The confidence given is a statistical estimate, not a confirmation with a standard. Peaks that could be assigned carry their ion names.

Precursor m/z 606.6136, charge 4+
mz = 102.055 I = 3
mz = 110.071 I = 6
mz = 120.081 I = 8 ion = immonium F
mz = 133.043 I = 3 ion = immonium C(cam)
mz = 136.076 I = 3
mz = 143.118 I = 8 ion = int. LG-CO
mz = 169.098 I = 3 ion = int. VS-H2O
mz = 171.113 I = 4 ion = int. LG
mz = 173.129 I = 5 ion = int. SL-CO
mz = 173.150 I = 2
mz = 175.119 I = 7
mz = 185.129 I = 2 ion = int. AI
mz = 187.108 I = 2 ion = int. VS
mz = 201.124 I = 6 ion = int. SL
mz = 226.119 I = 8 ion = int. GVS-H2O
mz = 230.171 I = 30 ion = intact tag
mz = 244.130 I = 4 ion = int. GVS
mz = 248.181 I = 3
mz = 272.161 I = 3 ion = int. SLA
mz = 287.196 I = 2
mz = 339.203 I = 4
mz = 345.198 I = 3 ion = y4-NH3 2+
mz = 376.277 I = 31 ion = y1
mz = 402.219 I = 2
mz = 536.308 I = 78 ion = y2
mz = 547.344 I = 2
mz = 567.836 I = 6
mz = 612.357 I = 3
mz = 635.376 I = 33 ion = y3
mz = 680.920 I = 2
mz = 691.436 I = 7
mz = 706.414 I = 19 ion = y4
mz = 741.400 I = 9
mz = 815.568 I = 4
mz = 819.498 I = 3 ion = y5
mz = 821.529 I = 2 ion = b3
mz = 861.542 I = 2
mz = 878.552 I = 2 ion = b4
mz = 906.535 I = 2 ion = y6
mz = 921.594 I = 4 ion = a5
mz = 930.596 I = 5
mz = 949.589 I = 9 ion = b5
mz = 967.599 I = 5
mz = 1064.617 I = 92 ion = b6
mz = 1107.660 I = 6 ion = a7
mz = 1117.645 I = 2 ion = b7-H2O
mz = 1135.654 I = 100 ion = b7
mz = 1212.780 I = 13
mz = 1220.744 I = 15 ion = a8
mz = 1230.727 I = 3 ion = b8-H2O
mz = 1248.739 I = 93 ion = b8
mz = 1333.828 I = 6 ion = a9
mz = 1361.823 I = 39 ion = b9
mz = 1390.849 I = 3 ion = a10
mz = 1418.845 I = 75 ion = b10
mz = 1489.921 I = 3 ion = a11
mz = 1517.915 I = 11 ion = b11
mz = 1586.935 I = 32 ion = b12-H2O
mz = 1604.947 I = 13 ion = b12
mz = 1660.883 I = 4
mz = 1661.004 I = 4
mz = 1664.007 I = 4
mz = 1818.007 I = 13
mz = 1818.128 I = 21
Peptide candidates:
  [TMT6plex]-SK[TMT6plex]FGAN[Deamidated]AILGVSLAVC[Carbamidomethyl]K[TMT6plex] (prob. 99%)
Calculated mass: 2422.4226 Da; Error: +1.1 ppm; Share of listed intensity explained: 85%; Cleavages seen: 14 of 16; Order not fixed by the main ion series: S1-F3

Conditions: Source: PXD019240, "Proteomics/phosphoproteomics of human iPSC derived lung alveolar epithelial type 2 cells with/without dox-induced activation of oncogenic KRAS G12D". The sample was taken from Homo sapiens. Conditions of this sample: strain: iPSC line with NKX2-1 GFP and SFTPC tdTomato reporters; material: iPSC-derived alveolar epithelial type 2 cells; genotype: doxycycline-inducible KRAS G12D in AAVS1; extract: whole proteome; tmt mix: doxycycline vs vehicle. The sample was digested using trypsin. The instrument used was Q Exactive HF-X. Processing: isotope clusters collapsed and converted to charge 1; other peaks left as measured.